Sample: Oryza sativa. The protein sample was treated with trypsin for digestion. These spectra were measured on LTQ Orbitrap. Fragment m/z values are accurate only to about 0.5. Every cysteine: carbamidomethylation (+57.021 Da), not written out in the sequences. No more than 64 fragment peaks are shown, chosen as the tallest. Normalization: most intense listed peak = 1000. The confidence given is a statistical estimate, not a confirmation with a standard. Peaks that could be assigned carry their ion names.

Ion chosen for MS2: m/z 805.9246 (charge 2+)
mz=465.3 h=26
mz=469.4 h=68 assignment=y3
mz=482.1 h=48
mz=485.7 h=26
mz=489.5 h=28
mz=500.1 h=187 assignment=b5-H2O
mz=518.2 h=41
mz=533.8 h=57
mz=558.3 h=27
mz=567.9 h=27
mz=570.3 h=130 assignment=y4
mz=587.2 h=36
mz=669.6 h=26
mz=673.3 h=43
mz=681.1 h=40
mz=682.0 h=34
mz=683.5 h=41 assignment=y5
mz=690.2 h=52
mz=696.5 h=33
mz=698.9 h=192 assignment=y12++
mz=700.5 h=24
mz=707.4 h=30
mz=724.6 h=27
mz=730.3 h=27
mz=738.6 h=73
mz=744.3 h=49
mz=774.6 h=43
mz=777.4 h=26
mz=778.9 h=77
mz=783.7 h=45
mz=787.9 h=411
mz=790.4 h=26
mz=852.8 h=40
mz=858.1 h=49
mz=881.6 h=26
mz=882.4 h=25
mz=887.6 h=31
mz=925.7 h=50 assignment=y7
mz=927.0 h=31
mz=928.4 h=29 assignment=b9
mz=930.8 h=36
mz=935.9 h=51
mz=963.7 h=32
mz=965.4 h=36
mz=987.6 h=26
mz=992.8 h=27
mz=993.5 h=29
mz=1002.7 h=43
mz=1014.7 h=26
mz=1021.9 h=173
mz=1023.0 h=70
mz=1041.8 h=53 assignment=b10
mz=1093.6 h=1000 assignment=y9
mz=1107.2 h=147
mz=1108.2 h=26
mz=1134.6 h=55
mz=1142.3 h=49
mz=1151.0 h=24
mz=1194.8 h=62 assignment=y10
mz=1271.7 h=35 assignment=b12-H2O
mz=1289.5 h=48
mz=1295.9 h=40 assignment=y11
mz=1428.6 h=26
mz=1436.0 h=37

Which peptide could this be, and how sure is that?
DVTTTPAELLTFFR (confidence 0.99)